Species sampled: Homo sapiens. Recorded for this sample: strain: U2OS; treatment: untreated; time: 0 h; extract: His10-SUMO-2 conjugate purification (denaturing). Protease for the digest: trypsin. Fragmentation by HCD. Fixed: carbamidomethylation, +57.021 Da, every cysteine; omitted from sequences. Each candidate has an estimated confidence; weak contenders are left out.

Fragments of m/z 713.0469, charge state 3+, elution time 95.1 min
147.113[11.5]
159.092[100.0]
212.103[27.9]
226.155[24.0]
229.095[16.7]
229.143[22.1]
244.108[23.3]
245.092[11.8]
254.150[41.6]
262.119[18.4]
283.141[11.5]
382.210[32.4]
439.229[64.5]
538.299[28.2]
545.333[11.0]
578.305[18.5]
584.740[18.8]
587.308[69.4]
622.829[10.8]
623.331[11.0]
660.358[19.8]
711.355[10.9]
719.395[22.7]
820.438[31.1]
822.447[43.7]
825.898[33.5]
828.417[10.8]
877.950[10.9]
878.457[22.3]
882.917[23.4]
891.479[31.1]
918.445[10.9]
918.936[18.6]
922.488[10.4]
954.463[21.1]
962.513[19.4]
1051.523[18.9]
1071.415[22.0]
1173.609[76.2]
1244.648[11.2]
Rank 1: [+43.0058]-PLQGVGNLAAPNAATSSAVEVK
Confidence in the match: firm
Formula: C91H153N27O32
Share of listed intensity explained: 58%
From protein: NK-tumor recognition protein (NKTR, P30414)
Position in protein: 1228-1249
Organism: Homo sapiens
Observed mass: 2136.119 Da
Assignments: 1173.61 (y12) | 587.31 (y12++) | 439.23 (b4) | 822.45 (b8) | 254.15 (b2) | 382.21 (b3) | 820.44 (y8) | 891.48 (y9) | 538.30 (b5) | 212.10 (int PN) | 226.16 (a2) | 719.40 (y7) | 878.46 (y19++) | 962.51 (y10) | 283.14 (int APN) | 147.11 (y1) | 1244.65 (y13) | 545.33 (y5) | 623.33 (y13++ iso1) | 622.83 (y13++)